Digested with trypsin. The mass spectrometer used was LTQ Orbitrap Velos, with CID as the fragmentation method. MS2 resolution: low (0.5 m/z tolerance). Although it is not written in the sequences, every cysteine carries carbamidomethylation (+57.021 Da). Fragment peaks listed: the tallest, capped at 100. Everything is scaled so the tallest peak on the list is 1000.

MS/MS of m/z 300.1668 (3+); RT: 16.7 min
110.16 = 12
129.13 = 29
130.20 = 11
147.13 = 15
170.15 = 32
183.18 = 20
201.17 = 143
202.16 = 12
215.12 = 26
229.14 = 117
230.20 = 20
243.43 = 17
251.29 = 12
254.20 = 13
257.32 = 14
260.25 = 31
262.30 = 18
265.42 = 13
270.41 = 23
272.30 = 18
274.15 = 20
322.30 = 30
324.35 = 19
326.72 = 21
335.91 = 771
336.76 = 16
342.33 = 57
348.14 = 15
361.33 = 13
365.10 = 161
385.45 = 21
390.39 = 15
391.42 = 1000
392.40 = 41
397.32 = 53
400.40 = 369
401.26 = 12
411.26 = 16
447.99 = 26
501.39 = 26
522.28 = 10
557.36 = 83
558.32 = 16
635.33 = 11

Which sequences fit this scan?
VEICHLK
Est. probability: 99%
Competing matches: none

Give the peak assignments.
260.25 is y2, 397.32 is y3, 557.36 is y4, 335.91 is y5^2+, 400.40 is y6^2+, 229.14 is b2, 342.33 is b3, 129.13 is y1-H2O, 391.42 is y6-H2O^2+, 201.17 is a2, 558.32 is y4 M+1

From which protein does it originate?
Glycerate dehydrogenase HPR, peroxisomal (HPR, Q9C9W5), residues 40 to 46; the same sequence is also encoded elsewhere (other genes: 2).

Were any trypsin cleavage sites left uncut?
No, none.

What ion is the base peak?
m/z 391.42 is due to y6-H2O^2+, that is, the last 6 residues (EICHLK), charge 2+ after loss of water.

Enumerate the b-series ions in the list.
b2 and b3.